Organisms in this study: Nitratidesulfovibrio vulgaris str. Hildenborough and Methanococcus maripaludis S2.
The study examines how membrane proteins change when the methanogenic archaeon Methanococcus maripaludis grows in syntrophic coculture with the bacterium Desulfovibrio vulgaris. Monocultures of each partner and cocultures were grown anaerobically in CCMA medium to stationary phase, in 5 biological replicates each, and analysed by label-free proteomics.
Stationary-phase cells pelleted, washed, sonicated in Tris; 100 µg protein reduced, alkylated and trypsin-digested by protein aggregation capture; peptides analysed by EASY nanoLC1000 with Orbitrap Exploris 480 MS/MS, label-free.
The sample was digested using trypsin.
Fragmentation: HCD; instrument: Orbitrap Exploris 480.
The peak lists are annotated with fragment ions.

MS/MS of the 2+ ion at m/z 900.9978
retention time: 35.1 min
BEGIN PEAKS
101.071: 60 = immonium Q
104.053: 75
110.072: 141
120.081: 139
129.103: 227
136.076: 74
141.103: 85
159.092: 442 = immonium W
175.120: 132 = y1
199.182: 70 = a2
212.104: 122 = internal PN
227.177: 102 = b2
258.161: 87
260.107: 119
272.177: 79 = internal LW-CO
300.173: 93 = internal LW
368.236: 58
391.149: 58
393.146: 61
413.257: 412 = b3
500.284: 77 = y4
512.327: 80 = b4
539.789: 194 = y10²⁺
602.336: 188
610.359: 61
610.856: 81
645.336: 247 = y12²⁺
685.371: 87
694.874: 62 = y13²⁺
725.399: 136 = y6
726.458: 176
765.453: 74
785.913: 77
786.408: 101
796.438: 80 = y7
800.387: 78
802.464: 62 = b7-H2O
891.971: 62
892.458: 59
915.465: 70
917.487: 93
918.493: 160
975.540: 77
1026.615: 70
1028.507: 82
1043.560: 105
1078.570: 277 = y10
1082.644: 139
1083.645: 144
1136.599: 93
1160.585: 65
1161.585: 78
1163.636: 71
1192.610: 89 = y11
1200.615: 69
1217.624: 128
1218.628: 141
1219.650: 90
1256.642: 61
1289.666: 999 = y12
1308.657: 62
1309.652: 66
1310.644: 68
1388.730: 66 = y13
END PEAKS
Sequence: LLWVPNPGQAPQPLDR
Confidence: firm
Modifications: none
Theoretical neutral mass: 1799.9683 Da
Precursor error: +7.1 ppm
Share of listed intensity explained: 49%
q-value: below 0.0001
Precursor neutral mass: 1799.981 Da
Residues the ladder does not order: P7-Q9, P11-Q12, P13-D15